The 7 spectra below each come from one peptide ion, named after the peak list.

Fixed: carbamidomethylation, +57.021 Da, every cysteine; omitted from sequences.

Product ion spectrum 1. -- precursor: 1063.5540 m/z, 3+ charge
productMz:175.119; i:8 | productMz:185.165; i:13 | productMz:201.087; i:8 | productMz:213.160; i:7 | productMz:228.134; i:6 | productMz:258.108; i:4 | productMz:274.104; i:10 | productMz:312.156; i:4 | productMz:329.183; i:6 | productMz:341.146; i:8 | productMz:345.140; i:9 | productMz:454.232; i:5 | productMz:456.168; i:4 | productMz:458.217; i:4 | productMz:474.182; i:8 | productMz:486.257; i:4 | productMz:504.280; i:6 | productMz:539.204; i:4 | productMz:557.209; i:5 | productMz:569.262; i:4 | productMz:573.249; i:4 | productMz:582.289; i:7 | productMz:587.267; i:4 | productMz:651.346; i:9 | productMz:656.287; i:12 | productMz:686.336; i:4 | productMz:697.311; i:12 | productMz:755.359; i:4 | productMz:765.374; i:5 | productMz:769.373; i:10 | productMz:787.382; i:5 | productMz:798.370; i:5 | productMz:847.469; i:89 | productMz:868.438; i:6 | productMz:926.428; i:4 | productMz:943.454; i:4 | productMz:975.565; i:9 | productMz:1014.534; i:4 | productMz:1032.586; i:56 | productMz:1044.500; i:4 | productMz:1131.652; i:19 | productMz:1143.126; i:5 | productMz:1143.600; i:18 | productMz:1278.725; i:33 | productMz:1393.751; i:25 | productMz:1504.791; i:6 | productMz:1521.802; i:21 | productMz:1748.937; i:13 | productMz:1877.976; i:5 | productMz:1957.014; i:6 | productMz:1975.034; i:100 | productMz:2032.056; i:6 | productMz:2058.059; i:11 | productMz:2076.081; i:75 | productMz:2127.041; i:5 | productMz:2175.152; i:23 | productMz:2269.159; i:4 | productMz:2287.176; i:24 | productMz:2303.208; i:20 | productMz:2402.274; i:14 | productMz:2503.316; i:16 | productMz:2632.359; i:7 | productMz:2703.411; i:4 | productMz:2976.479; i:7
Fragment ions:
| m/z | ion |
|---|---|
| 175.119 | y1 |
| 185.165 | a2 |
| 201.087 | internal EA |
| 213.160 | b2 |
| 228.134 | internal VQ |
| 258.108 | internal GEA |
| 274.104 | internal SGE |
| 329.183 | internal TVQ |
| 341.146 | internal PEN |
| 345.140 | internal SGEA |
| 454.232 | internal PENL |
| 486.257 | b5 |
| 504.280 | y4 |
| 582.289 | internal PENLQ |
| 651.346 | y5 |
| 686.336 | b7 |
| 769.373 | b8-H2O |
| 787.382 | b8 |
| 847.469 | y7 |
| 868.438 | b9-H2O |
| 975.565 | y8 |
| 1032.586 | y9 |
| 1131.652 | y10 |
| 1143.600 | y20-NH3^2 |
| 1278.725 | y11 |
| 1393.751 | y12 |
| 1504.791 | y13-NH3 |
| 1521.802 | y13 |
| 1748.937 | y15 |
| 1877.976 | y16 |
| 1957.014 | y17-H2O |
| 1975.034 | y17 |
| 2058.059 | y18-H2O |
| 2076.081 | y18 |
| 2175.152 | y19 |
| 2303.208 | y20 |
| 2402.274 | y21 |
| 2503.316 | y22 |
| 2632.359 | y23 |
| 2703.411 | y24 |
| 2976.479 | y27 |
Putative IDs:
#1 IVSGEAETVQVTPENLQDFVGKPVFTVER | confident
Theoretical neutral mass: 3187.6401 Da
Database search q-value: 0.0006

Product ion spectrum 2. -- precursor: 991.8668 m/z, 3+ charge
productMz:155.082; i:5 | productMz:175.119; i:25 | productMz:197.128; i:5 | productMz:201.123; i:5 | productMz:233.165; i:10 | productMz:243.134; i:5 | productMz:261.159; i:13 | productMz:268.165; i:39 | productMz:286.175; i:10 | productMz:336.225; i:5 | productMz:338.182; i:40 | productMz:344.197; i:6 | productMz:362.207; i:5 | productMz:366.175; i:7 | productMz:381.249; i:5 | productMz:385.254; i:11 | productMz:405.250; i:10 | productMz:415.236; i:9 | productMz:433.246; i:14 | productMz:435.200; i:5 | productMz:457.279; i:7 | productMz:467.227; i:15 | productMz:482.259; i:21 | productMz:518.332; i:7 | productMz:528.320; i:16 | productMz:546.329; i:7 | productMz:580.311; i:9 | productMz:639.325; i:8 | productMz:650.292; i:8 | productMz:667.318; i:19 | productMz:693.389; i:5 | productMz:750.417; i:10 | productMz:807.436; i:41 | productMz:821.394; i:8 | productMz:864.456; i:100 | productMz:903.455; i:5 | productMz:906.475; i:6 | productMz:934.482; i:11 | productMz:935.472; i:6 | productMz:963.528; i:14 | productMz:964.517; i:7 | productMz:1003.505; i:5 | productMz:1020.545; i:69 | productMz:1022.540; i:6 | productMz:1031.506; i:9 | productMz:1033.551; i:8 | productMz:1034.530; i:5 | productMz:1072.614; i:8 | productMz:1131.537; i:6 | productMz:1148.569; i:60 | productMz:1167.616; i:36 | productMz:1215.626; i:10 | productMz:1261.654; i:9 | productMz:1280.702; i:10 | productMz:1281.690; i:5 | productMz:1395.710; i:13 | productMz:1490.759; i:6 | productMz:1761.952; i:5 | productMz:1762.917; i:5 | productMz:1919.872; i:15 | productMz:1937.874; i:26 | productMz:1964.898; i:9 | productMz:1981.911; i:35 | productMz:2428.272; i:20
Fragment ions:
| m/z | ion |
|---|---|
| 155.082 | b2-H2O |
| 175.119 | y1 |
| 233.165 | internal LF-CO |
| 243.134 | internal LE |
| 261.159 | internal LF |
| 268.165 | b3-H2O |
| 286.175 | b3 |
| 338.182 | y2 |
| 344.197 | internal TLF-H2O |
| 362.207 | internal TLF |
| 366.175 | internal PPGN |
| 405.250 | a4 |
| 415.236 | b4-H2O |
| 433.246 | b4 |
| 467.227 | y3 |
| 482.259 | internal PGIVD |
| 518.332 | a5 |
| 528.320 | b5-H2O |
| 546.329 | b5 |
| 580.311 | y4 |
| 693.389 | y5 |
| 750.417 | y6 |
| 807.436 | y7 |
| 864.456 | y8 |
| 963.528 | y9 |
| 1020.545 | y10 |
| 1167.616 | y11 |
| 1280.702 | y12 |
| 1395.710 | y13 |
| 1761.952 | y17 |
| 2428.272 | y24 |
Putative IDs:
#1 ATLFLPPGNGPFPGIVDLFGVGGGLLEYR | confident
Theoretical neutral mass: 2972.5800 Da
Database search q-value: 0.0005

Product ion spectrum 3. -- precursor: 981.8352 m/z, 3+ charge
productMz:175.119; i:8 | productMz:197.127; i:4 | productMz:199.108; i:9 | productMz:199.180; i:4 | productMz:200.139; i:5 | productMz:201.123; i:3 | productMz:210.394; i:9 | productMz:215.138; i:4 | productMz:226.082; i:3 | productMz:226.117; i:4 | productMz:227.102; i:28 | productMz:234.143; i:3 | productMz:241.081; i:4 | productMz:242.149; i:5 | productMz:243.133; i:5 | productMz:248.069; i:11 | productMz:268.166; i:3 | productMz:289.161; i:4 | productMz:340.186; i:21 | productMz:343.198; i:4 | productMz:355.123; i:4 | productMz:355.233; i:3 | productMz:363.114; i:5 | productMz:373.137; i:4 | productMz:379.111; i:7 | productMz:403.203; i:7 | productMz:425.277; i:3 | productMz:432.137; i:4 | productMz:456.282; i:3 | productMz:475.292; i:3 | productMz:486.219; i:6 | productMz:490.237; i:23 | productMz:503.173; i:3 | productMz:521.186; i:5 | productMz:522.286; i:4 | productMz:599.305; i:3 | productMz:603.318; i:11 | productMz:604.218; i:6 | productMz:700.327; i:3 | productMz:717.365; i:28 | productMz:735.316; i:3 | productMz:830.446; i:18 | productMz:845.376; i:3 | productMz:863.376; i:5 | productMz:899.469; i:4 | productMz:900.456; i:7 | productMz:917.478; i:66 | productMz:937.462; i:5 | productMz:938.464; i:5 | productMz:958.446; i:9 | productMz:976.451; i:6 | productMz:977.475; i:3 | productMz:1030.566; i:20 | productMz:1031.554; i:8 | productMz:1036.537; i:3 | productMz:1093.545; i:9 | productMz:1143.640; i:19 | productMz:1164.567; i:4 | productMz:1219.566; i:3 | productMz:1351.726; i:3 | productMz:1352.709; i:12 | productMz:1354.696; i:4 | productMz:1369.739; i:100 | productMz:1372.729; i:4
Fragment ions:
| m/z | ion |
|---|---|
| 175.119 | y1 |
| 197.127 | internal TL-H2O |
| 199.108 | internal PE-CO |
| 201.123 | internal LS |
| 215.138 | internal TL |
| 227.102 | internal PE |
| 242.149 | internal LQ |
| 243.133 | internal IE |
| 248.069 | b2 |
| 289.161 | y2 |
| 340.186 | internal IPE |
| 343.198 | internal TLQ |
| 355.123 | internal EEN-H2O |
| 355.233 | internal LQI |
| 363.114 | internal CMA |
| 373.137 | internal EEN |
| 379.111 | b3 |
| 403.203 | y3 |
| 432.137 | b4-H2O |
| 456.282 | internal TLQI |
| 486.219 | internal IEEN |
| 490.237 | y4 |
| 503.173 | b5-H2O |
| 521.186 | b5 |
| 603.318 | y5 |
| 604.218 | b6-H2O |
| 700.327 | y6-NH3 |
| 717.365 | y6 |
| 735.316 | b7 |
| 830.446 | y7 |
| 845.376 | b8-H2O |
| 863.376 | b8 |
| 899.469 | y8-H2O |
| 900.456 | y8-NH3 |
| 917.478 | y8 |
| 958.446 | b9-H2O |
| 976.451 | b9 |
| 1030.566 | y9 |
| 1143.640 | y10 |
| 1351.726 | y12-H2O |
| 1352.709 | y12-NH3 |
| 1369.739 | y12 |
Putative IDs:
#1 SCMAATLQIIEENIPELLSLNLSNNR | confident
Theoretical neutral mass: 2942.4841 Da
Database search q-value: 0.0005

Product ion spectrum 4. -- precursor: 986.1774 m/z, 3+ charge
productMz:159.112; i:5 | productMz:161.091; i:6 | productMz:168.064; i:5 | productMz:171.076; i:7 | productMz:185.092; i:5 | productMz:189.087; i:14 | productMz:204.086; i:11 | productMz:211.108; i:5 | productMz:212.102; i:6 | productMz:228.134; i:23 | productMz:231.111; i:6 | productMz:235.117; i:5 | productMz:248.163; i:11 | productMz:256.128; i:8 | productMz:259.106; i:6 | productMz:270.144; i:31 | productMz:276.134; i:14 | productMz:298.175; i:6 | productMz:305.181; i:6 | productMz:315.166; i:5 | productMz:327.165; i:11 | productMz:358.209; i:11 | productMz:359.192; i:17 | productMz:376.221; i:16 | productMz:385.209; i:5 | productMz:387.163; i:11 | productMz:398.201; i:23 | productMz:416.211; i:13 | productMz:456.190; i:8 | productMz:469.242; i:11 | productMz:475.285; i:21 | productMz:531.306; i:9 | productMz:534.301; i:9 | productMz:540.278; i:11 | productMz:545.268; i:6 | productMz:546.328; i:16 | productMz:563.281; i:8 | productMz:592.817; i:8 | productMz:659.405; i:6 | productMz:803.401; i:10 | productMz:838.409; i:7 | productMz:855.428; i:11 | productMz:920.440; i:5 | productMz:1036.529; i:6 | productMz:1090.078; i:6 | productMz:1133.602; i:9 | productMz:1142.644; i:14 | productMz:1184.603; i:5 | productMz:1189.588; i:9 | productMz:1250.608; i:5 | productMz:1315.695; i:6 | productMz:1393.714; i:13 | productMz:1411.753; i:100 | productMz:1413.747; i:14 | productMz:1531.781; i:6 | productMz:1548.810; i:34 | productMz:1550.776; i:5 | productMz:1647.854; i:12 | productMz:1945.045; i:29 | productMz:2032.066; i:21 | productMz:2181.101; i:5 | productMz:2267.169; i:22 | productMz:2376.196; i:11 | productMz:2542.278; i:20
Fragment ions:
| m/z | ion |
|---|---|
| 161.091 | a2 |
| 171.076 | b2-H2O |
| 185.092 | internal SP |
| 189.087 | b2 |
| 228.134 | internal VQ |
| 235.117 | internal HP |
| 248.163 | y2 |
| 270.144 | b3-H2O |
| 276.134 | internal QF |
| 298.175 | internal PTV |
| 315.166 | internal SVQ |
| 358.209 | y3-H2O |
| 359.192 | y3-NH3 |
| 376.221 | y3 |
| 385.209 | internal SPTV |
| 398.201 | b4-H2O |
| 416.211 | b4 |
| 475.285 | y4 |
| 534.301 | internal PTVVH |
| 545.268 | b5-H2O |
| 546.328 | y5 |
| 563.281 | b5 |
| 659.405 | y6 |
| 1090.078 | y20^2 |
| 1133.602 | y21^2 |
| 1142.644 | y10 |
| 1411.753 | y13 |
| 1531.781 | y14-NH3 |
| 1548.810 | y14 |
| 1647.854 | y15 |
| 1945.045 | y18 |
| 2032.066 | y19 |
| 2376.196 | y22-H2O |
Putative IDs:
#1 TSVQFQSFSPTVVHPGDLQNQLAVQTK | confident
Theoretical neutral mass: 2955.5090 Da
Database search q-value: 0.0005

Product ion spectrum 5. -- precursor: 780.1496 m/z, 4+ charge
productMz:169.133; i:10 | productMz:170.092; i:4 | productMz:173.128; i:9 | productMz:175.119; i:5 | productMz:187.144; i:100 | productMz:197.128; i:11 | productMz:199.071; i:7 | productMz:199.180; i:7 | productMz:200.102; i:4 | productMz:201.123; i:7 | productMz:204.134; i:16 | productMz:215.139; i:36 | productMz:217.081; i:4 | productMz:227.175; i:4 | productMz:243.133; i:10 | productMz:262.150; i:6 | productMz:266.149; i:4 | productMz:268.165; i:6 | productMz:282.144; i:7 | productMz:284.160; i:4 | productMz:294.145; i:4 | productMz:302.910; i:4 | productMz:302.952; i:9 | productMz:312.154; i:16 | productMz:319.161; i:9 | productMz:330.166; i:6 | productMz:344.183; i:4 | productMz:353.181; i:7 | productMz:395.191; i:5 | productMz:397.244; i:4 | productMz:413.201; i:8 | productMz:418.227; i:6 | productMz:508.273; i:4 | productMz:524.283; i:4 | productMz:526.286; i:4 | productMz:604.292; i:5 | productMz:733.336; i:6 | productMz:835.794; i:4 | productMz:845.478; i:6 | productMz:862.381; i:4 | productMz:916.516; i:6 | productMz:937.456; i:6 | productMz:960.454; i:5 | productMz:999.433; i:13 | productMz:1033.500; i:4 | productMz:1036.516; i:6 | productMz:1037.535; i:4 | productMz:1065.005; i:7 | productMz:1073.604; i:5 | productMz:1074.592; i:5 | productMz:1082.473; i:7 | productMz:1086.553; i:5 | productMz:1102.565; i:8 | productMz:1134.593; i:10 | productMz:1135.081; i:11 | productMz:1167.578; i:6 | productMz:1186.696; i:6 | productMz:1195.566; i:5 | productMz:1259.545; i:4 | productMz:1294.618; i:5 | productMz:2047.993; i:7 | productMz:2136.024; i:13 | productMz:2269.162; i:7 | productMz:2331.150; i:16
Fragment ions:
| m/z | ion |
|---|---|
| 173.128 | internal SI-CO |
| 187.144 | a2 |
| 197.128 | b2-H2O |
| 199.071 | internal ES-H2O |
| 199.180 | internal IL-CO |
| 200.102 | internal AQ |
| 201.123 | internal SI |
| 204.134 | y2 |
| 215.139 | b2 |
| 217.081 | internal ES |
| 227.175 | internal IL |
| 243.133 | internal IE |
| 268.165 | internal PVA |
| 312.154 | internal IES-H2O |
| 319.161 | y3 |
| 330.166 | internal IES |
| 344.183 | b3 |
| 413.201 | b4-H2O |
| 418.227 | y4 |
| 524.283 | internal PVAQQ |
| 526.286 | b5-H2O |
| 604.292 | y6 |
| 733.336 | y7 |
| 862.381 | y8 |
| 960.454 | y17-NH3^2 |
| 999.433 | y9 |
| 1082.473 | y10-CH4SO |
| 1259.545 | y11 |
| 1294.618 | y12-CH4SO |
| 2047.993 | y18-NH3 |
| 2136.024 | y19 |
Putative IDs:
#1 TIESILEPVAQQISHLVIM(+15.99)HEEGEVDGK | probable
Theoretical neutral mass: 3116.5700 Da
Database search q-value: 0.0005

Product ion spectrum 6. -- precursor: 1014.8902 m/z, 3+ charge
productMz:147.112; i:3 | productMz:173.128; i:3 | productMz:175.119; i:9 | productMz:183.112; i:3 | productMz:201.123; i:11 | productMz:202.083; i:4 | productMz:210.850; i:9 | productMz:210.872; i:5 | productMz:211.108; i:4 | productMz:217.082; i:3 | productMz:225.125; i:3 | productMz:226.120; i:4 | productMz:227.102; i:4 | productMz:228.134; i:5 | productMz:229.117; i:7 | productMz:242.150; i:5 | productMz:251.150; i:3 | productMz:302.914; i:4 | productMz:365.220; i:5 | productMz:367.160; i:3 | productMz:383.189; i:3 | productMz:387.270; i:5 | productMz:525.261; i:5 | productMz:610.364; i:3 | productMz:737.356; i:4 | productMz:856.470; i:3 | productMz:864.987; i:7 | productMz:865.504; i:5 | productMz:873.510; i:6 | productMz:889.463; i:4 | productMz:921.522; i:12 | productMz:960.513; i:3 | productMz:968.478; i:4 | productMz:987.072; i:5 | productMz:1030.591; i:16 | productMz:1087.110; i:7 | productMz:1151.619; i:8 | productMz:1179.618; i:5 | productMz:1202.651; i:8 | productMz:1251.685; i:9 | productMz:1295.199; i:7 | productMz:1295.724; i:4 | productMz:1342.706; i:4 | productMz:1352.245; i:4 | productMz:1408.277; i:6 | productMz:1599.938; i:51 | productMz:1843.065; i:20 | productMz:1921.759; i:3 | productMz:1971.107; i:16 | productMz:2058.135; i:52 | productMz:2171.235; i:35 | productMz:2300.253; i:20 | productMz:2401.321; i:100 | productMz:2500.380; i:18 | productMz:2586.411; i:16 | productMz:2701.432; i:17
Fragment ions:
| m/z | ion |
|---|---|
| 175.119 | y1 |
| 201.123 | a2 |
| 202.083 | internal NS |
| 211.108 | b2-H2O |
| 217.082 | internal SE |
| 227.102 | internal EP |
| 228.134 | internal LN |
| 229.117 | b2 |
| 387.270 | y3 |
| 525.261 | b5-H2O |
| 856.470 | y14-NH3^2 |
| 864.987 | y14^2 |
| 873.510 | y7 |
| 921.522 | y15^2 |
| 968.478 | b9-NH3 |
| 1342.706 | y23-NH3^2 |
| 1599.938 | y13 |
| 1971.107 | y16 |
| 2058.135 | y17 |
| 2171.235 | y18 |
| 2300.253 | y19 |
| 2401.321 | y20 |
| 2500.380 | y21 |
| 2701.432 | y23 |
Putative IDs:
#1 EVLNSVTELSEIEPNVFLRPFLEVIR | confident
Theoretical neutral mass: 3041.6437 Da
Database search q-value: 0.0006

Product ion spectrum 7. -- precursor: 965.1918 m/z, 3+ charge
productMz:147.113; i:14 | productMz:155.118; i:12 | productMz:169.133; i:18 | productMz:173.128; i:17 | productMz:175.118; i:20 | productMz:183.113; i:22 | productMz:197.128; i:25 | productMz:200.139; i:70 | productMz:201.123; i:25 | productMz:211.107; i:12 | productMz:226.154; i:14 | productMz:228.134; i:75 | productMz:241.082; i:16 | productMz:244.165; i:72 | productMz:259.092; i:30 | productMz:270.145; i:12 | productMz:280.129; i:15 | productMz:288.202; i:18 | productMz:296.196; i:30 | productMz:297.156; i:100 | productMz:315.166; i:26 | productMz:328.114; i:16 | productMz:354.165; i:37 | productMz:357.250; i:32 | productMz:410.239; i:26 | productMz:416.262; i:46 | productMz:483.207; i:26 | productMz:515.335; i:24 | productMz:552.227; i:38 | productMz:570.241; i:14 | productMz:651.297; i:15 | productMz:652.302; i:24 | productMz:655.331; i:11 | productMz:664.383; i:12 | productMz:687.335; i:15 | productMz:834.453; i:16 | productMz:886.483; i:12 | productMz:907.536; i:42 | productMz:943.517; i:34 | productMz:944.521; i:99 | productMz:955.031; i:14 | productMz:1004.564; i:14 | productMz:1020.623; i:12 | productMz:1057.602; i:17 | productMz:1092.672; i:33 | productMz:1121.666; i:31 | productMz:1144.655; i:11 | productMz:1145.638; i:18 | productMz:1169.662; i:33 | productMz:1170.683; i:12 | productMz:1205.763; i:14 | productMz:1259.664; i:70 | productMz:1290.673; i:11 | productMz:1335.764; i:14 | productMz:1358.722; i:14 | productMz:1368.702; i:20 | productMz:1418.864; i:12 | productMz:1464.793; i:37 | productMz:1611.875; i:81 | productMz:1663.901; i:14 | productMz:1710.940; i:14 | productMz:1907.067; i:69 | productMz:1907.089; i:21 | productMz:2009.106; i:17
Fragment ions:
| m/z | ion |
|---|---|
| 147.113 | y1 |
| 169.133 | internal PV-CO |
| 173.128 | internal LS-CO |
| 183.113 | internal LS-H2O |
| 197.128 | internal PV |
| 200.139 | a2 |
| 201.123 | internal LS |
| 211.107 | b2-NH3 |
| 226.154 | y2-H2O |
| 228.134 | b2 |
| 241.082 | internal EE-H2O |
| 244.165 | y2 |
| 259.092 | internal EE |
| 296.196 | internal PVV |
| 297.156 | b3-H2O |
| 315.166 | b3 |
| 357.250 | y3 |
| 410.239 | b4-H2O |
| 687.335 | internal PVVFED |
| 907.536 | y8 |
| 1004.564 | y18^2 |
| 1020.623 | y9 |
| 1121.666 | y10 |
| 1335.764 | y12 |
| 1464.793 | y13 |
| 1611.875 | y14 |
| 1710.940 | y15 |
| 1907.067 | y17 |
Putative IDs:
#1 NLSLSLEETPVVFEDVTIHQATILPK | confident
Theoretical neutral mass: 2892.5484 Da
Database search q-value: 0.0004

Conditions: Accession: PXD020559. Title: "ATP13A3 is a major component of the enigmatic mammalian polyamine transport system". The biological source of the sample is Cricetulus griseus. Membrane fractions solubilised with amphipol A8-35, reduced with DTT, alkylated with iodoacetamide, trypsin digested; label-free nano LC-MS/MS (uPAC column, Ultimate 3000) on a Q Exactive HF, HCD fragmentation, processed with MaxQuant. Cleavage enzyme: trypsin. The peptides were measured on Q Exactive HF. These are deconvoluted peaks, so an ion of higher charge, the precursor included, can appear at its 1+ m/z.